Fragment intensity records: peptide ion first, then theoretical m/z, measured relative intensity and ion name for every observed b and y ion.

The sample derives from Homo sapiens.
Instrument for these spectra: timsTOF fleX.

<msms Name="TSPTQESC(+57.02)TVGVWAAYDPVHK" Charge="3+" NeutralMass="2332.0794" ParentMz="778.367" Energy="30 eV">
<mzs>480.293 515.246 543.772 595.320 621.817 671.351 731.321 758.383 829.420 900.457 1024.481 1073.007 1086.537 1091.467 1185.605 1242.627</mzs>
<intensities>47 55 70 7 100 16 44 39 31 62 23 52 20 16 7 10</intensities>
<annotation>"y(4)" "b(5)" "y(9)^2+" "y(5)" "y(11)^2+" "y(12)^2+" "b(7)" "y(6)" "y(7)" "y(8)" "y(18)^2+" "y(19)^2+" "y(9)" "b(10)" "y(10)" "y(11)"</annotation>
</msms>

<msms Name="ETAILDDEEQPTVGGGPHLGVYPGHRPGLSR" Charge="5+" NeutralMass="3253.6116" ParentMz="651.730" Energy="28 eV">
<mzs>302.135 415.219 488.775 528.303 529.309 570.307 643.330 648.352 704.894 758.357 773.423 821.950 879.491 887.399 907.482 957.016 1007.540 1016.442 1144.500</mzs>
<intensities>71 64 94 79 47 32 24 100 86 59 24 83 58 22 72 48 61 37 84</intensities>
<annotation>"b(3)" "b(4)" "y(9)^2+" "b(5)" "y(5)" "y(10)^2+" "b(6)" "y(12)^2+" "y(13)^2+" "b(7)" "y(14)^2+" "y(15)^2+" "y(8)" "b(8)" "y(18)^2+" "y(19)^2+" "y(20)^2+" "b(9)" "b(10)"</annotation>
</msms>

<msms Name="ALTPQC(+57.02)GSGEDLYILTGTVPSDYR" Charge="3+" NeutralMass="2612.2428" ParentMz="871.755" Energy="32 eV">
<mzs>286.176 498.243 511.287 540.241 554.785 637.294 728.340 736.362 815.372 837.410 871.436 872.393 894.432 995.479 1108.563 1164.544 1221.647 1229.547 1392.610 1505.694</mzs>
<intensities>31 34 27 19 37 100 29 34 12 45 36 58 33 34 9 23 23 14 18 6</intensities>
<annotation>"b(3)" "y(9)^2+" "b(5)" "y(4)" "y(10)^2+" "y(5)" "b(7)" "y(6)" "b(8)" "y(7)" "y(15)^2+" "b(9)" "y(8)" "y(9)" "y(10)" "y(21)^2+" "y(11)" "b(12)" "b(13)" "b(14)"</annotation>
</msms>

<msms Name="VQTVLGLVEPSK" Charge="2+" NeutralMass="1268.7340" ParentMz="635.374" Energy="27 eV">
<mzs>331.198 428.250 460.240 541.334 559.309 672.393 729.414 810.508 842.498 941.567 1036.604 1042.614</mzs>
<intensities>100 49 44 38 36 26 49 31 23 11 22 36</intensities>
<annotation>"y(3)" "b(4)" "y(4)" "b(5)" "y(5)" "y(6)" "y(7)" "b(8)" "y(8)" "y(9)" "b(10)" "y(10)"</annotation>
</msms>

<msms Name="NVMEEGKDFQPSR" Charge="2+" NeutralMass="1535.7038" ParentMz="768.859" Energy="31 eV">
<mzs>345.159 359.204 474.202 634.331 749.358 788.361 877.453 903.388 934.474 1063.517 1178.515 1192.559 1323.600</mzs>
<intensities>56 49 70 24 28 49 80 77 26 69 100 44 33</intensities>
<annotation>"b(3)" "y(3)" "b(4)" "y(5)" "y(6)" "b(7)" "y(7)" "b(8)" "y(8)" "y(9)" "b(10)" "y(10)" "y(11)"</annotation>
</msms>

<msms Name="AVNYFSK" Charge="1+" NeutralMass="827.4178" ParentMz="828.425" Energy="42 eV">
<mzs>285.156 381.213 448.219 544.277 595.287 658.320 682.320 757.388</mzs>
<intensities>34 33 51 52 12 100 35 35</intensities>
<annotation>"b(3)" "y(3)" "b(4)" "y(4)" "b(5)" "y(5)" "b(6)" "y(6)"</annotation>
</msms>

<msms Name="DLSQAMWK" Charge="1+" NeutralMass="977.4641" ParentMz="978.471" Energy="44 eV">
<mzs>333.192 464.233 515.246 646.286 663.328 750.360 832.366 863.444</mzs>
<intensities>92 74 79 100 50 18 39 98</intensities>
<annotation>"y(2)" "y(3)" "b(5)" "b(6)" "y(5)" "y(6)" "b(7)" "y(7)"</annotation>
</msms>

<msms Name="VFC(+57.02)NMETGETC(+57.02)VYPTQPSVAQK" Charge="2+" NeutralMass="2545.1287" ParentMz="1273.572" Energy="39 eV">
<mzs>346.208 629.362 757.420 955.521 1068.412 1118.584 1169.460 1217.652 1377.683 1591.623</mzs>
<intensities>100 80 55 97 20 34 36 63 66 46</intensities>
<annotation>"y(3)" "y(6)" "y(7)" "y(9)" "b(9)" "y(10)" "b(10)" "y(11)" "y(12)" "b(13)"</annotation>
</msms>

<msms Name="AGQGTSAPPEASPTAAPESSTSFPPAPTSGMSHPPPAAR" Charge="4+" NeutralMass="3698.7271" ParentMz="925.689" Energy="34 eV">
<mzs>502.226 573.263 608.352 653.322 785.893 859.428 896.411 902.944 953.467 967.448 996.983 1040.500 1054.480 1153.547 1189.066 1323.618 1394.655 1595.225</mzs>
<intensities>10 69 69 88 88 100 73 37 11 42 68 82 20 77 61 23 10 9</intensities>
<annotation>"b(6)" "b(7)" "y(6)" "y(13)^2+" "y(16)^2+" "y(17)^2+" "b(10)" "y(18)^2+" "y(19)^2+" "b(11)" "y(20)^2+" "y(21)^2+" "b(12)" "y(23)^2+" "y(24)^2+" "b(15)" "b(16)" "b(34)^2+"</annotation>
</msms>

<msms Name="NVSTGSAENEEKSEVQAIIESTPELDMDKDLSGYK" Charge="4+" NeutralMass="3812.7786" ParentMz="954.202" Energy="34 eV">
<mzs>860.374 880.900 914.419 993.984 1027.504 1058.506 1063.022 1127.051</mzs>
<intensities>63 66 74 78 100 94 54 64</intensities>
<annotation>"b(9)" "b(17)^2+" "y(16)^2+" "b(19)^2+" "y(18)^2+" "b(20)^2+" "y(19)^2+" "y(20)^2+"</annotation>
</msms>

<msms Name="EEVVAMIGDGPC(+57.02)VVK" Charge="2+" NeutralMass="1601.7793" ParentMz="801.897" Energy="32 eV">
<mzs>246.181 259.092 528.266 602.333 659.307 659.354 772.391 831.403 944.487 1075.527 1146.565 1344.701</mzs>
<intensities>100 56 45 50 74 55 51 52 28 20 98 49</intensities>
<annotation>"y(2)" "b(2)" "b(5)" "y(5)" "b(6)" "y(6)" "b(7)" "y(8)" "y(9)" "y(10)" "y(11)" "y(13)"</annotation>
</msms>

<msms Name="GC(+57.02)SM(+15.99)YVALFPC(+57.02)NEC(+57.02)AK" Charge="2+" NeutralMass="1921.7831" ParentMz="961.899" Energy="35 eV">
<mzs>615.190 621.266 714.259 781.297 878.349 898.380 1025.418 1045.448 1138.502 1209.539 1308.608</mzs>
<intensities>73 100 91 89 14 67 36 33 73 69 80</intensities>
<annotation>"b(5)" "y(5)" "b(6)" "y(6)" "y(7)" "b(8)" "y(8)" "b(9)" "y(9)" "y(10)" "y(11)"</annotation>
</msms>

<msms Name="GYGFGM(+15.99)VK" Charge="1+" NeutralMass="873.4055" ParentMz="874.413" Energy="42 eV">
<mzs>221.092 278.114 629.239 654.328 728.307</mzs>
<intensities>44 67 100 92 22</intensities>
<annotation>"b(2)" "b(3)" "b(6)" "y(6)" "b(7)"</annotation>
</msms>

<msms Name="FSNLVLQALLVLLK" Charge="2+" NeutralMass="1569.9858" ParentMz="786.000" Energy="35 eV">
<mzs>260.197 349.151 373.281 462.235 472.349 561.303 585.433 674.387 698.517 769.555 802.446 873.483 897.613 986.567 1010.697 1099.651 1109.766 1198.719 1222.850</mzs>
<intensities>42 83 41 59 41 69 100 74 55 60 73 63 50 16 54 42 53 44 23</intensities>
<annotation>"y(2)" "b(3)" "y(3)" "b(4)" "y(4)" "b(5)" "y(5)" "b(6)" "y(6)" "y(7)" "b(7)" "b(8)" "y(8)" "b(9)" "y(9)" "b(10)" "y(10)" "b(11)" "y(11)"</annotation>
</msms>